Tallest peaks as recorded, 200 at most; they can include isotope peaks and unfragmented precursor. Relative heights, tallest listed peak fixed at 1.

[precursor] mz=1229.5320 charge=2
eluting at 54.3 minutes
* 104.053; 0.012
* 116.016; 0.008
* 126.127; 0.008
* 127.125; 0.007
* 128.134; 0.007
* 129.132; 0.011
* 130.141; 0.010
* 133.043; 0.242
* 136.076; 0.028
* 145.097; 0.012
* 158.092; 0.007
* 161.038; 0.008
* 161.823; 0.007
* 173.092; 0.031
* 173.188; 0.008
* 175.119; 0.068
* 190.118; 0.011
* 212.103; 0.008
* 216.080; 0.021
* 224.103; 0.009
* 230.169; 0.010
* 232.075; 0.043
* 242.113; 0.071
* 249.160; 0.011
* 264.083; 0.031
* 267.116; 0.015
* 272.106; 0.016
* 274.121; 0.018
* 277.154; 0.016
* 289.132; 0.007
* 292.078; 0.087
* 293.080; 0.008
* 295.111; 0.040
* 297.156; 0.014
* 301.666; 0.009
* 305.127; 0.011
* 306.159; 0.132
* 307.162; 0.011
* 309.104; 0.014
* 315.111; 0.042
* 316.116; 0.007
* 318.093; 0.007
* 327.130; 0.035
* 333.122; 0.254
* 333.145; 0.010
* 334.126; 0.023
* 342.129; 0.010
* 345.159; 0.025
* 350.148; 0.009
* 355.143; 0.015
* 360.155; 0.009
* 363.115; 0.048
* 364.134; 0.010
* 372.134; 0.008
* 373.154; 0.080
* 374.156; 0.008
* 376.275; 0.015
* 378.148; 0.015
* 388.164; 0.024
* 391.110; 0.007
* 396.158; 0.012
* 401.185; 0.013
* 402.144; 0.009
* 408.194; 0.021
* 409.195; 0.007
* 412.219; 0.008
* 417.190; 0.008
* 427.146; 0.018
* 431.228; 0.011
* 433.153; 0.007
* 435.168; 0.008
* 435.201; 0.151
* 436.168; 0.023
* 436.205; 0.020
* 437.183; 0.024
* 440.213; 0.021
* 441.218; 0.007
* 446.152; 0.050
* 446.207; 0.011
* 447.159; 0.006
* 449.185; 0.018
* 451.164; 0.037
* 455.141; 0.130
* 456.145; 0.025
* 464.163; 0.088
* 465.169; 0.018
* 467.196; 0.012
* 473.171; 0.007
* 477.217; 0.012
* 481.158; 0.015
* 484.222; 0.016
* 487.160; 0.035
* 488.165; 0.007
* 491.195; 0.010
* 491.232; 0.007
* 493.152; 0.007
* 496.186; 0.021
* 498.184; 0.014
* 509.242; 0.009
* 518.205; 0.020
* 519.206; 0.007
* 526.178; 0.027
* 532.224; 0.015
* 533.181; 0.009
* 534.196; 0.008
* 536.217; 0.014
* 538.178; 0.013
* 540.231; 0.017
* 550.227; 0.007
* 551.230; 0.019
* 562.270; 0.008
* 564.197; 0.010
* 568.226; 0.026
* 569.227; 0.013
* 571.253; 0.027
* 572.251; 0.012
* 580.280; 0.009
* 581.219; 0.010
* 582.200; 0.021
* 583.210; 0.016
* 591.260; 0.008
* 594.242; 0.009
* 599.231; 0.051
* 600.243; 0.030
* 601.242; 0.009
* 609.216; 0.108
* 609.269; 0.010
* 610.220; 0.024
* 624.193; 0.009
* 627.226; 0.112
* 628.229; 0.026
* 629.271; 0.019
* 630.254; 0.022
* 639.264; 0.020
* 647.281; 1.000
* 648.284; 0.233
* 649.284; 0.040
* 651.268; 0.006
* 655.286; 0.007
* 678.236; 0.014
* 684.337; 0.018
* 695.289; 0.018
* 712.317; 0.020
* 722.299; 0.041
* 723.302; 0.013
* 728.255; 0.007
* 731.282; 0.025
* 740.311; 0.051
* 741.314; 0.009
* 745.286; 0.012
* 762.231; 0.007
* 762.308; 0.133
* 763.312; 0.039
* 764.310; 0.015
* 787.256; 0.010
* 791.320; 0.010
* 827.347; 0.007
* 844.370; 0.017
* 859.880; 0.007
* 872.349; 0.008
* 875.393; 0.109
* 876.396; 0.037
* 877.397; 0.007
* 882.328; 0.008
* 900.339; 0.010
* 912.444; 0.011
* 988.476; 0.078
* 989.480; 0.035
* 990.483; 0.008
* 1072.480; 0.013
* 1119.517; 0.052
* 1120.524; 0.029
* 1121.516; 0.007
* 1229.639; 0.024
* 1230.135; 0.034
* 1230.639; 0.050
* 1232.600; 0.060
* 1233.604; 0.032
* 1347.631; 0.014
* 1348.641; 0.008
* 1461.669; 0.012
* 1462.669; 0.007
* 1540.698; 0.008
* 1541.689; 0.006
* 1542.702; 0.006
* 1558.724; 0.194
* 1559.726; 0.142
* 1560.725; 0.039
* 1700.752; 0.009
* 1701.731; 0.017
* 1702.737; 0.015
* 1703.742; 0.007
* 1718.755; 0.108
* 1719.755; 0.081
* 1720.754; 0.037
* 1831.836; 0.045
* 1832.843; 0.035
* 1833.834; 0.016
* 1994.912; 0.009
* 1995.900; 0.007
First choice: TAC(cam)MYIC(cam)PNDLMILDPDEMR (0.99)
Modifications: carbamidomethylation on C3 and carbamidomethylation on C7; Calculated monoisotopic mass: 2457.0507 Da; Share of listed intensity explained: 81%; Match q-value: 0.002; Order not shown by the fragments: T1-A2
What each peak is: [(104.053, "immonium M"), (126.127, "reporter"), (127.125, "reporter"), (128.134, "reporter"), (129.132, "reporter"), (130.141, "reporter"), (133.043, "immonium C(cam)"), (136.076, "immonium Y"), (145.097, "a2"), (158.092, "y1-NH3"), (173.092, "b2"), (175.119, "y1"), (212.103, "int PN"), (232.075, "int AC(cam)"), (249.160, "int YI-CO"), (264.083, "int C(cam)M-CO"), (267.116, "int MY-CO"), (274.121, "int IC(cam)"), (277.154, "int YI"), (289.132, "y2-NH3"), (292.078, "int C(cam)M"), (293.080, "int C(cam)M isotope"), (295.111, "int MY"), (305.127, "a3"), (306.159, "y2"), (307.162, "y2 isotope"), (315.111, "b3-H2O"), (316.116, "b3-H2O isotope"), (327.130, "int PND"), (333.122, "b3"), (334.126, "b3 isotope"), (342.129, "int PDE"), (363.115, "int AC(cam)M"), (372.134, "int C(cam)PN"), (408.194, "int MYI"), (409.195, "int MYI isotope"), (417.190, "y3-H2O"), (435.201, "y3"), (436.168, "a4"), (436.205, "y3 isotope"), (437.183, "int YIC(cam)"), (440.213, "int PNDL"), (441.218, "int PNDL isotope"), (446.152, "b4-H2O"), (447.159, "b4-H2O isotope"), (455.141, "int C(cam)MY"), (456.145, "int C(cam)MY isotope"), (464.163, "b4"), (465.169, "b4 isotope"), (473.171, "int PDEM"), (487.160, "int C(cam)PND"), (488.165, "int C(cam)PND isotope"), (526.178, "int AC(cam)MY"), (532.224, "y4-H2O"), (550.227, "y4"), (568.226, "int C(cam)MYI"), (569.227, "int C(cam)MYI isotope"), (571.253, "int PNDLM"), (572.251, "int PNDLM isotope"), (599.231, "a5"), (609.216, "b5-H2O"), (610.220, "b5-H2O isotope"), (627.226, "b5"), (628.229, "b5 isotope"), (629.271, "y5-H2O"), (630.254, "y5-NH3"), (647.281, "y5"), (648.284, "y5 isotope"), (649.284, "y5 2nd isotope"), (684.337, "int PNDLMI"), (712.317, "a6"), (722.299, "b6-H2O"), (723.302, "b6-H2O isotope"), (740.311, "b6"), (741.314, "b6 isotope"), (745.286, "y6-NH3"), (762.308, "y6"), (763.312, "y6 isotope"), (764.310, "y6 2nd isotope"), (859.880, "y14^2"), (872.349, "a7"), (875.393, "y7"), (876.396, "y7 isotope"), (877.397, "y7 2nd isotope"), (882.328, "b7-H2O"), (900.339, "b7"), (988.476, "y8"), (989.480, "y8 isotope"), (990.483, "y8 2nd isotope"), (1119.517, "y9"), (1120.524, "y9 isotope"), (1232.600, "y10"), (1233.604, "y10 isotope"), (1347.631, "y11"), (1348.641, "y11 isotope"), (1461.669, "y12"), (1462.669, "y12 isotope"), (1540.698, "y13-H2O"), (1541.689, "y13-H2O isotope"), (1542.702, "y13-H2O 2nd isotope"), (1558.724, "y13"), (1559.726, "y13 isotope"), (1560.725, "y13 2nd isotope"), (1700.752, "y14-H2O"), (1701.731, "y14-NH3"), (1702.737, "y14-NH3 isotope"), (1703.742, "y14-NH3 2nd isotope"), (1718.755, "y14"), (1719.755, "y14 isotope"), (1720.754, "y14 2nd isotope"), (1831.836, "y15"), (1832.843, "y15 isotope"), (1833.834, "y15 2nd isotope"), (1994.912, "y16"), (1995.900, "y16 isotope")]

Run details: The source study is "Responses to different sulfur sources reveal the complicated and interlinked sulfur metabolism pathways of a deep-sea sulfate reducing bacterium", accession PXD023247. Biological source: Oceanidesulfovibrio marinus. Conditions of this sample: run type: fraction series; strain: CS1; material: cells. The protease here was trypsin. The instrument in this experiment was Q Exactive Plus; ions were fragmented by HCD.